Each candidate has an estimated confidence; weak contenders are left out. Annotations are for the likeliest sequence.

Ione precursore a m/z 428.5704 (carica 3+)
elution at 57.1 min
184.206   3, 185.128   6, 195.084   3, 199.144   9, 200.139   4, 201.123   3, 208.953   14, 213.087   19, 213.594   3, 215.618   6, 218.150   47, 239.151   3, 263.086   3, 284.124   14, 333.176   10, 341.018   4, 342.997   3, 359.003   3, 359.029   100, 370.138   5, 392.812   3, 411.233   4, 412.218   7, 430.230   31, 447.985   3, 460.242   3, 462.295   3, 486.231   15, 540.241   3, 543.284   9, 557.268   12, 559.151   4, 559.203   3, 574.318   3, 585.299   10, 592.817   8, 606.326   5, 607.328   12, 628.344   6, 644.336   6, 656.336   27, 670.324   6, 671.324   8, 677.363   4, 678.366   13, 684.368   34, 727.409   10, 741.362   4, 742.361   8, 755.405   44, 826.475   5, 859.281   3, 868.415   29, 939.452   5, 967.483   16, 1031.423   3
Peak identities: [(199.144, "b2"), (200.139, "y2-H2O"), (201.123, "y2-NH3"), (215.618, "y4++"), (218.150, "y2"), (284.124, "internal PDA"), (333.176, "y3"), (412.218, "y4-H2O"), (430.230, "y4"), (486.231, "internal VRDD"), (543.284, "y10++"), (592.817, "y11++"), (684.368, "b6"), (727.409, "a7"), (755.405, "b7")]
Suggested sequence: VVVRDDAVPDAK
Certainty: very strong
Modified residues: none
Explained intensity: 40%
Backbone bonds with an ion: 7 of 11
Source protein: Type III restriction enzyme, res subunit (CT1730, Q8KBQ4)
Protein positions: 367-378
Order not shown by the fragments: V3-D6, A11-K12

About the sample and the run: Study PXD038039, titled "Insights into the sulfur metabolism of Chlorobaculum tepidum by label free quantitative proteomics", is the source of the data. Species sampled: Chlorobaculum tepidum TLS. Recorded for this sample: material: whole cell lysate; time: 20 hours post incubation. Peptides were produced with trypsin as the protease. MS2 fragmentation method: HCD.